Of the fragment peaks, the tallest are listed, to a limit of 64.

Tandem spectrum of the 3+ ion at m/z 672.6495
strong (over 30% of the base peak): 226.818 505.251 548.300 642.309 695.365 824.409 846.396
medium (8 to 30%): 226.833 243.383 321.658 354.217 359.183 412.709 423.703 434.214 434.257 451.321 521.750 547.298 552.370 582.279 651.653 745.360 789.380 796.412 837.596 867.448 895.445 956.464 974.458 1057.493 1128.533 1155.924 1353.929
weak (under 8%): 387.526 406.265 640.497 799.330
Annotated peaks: 695.365 b3 | 824.409 b4 | 846.396 y7 | 548.300 b2 | 505.251 y4 | 642.309 y5 | 895.445 b5 | 359.183 y2-H2O | 434.214 y3 | 974.458 y8 | 789.380 y6 | 434.257 b1 | 1057.493 y9-CH4SO | 321.658 y5++ | 1128.533 y10-CH4SO | 796.412 a4 | 867.448 a5 | 423.703 y7++ | 406.265 a1
Best hit: [TMTpro]-ENFEAM[Oxidation]QGFHAGW[Oxidation]R (70%)
Precursor neutral mass: 2014.927 Da

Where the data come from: Digestion protease: trypsin. Mass spectrometer used: Orbitrap Fusion Lumos.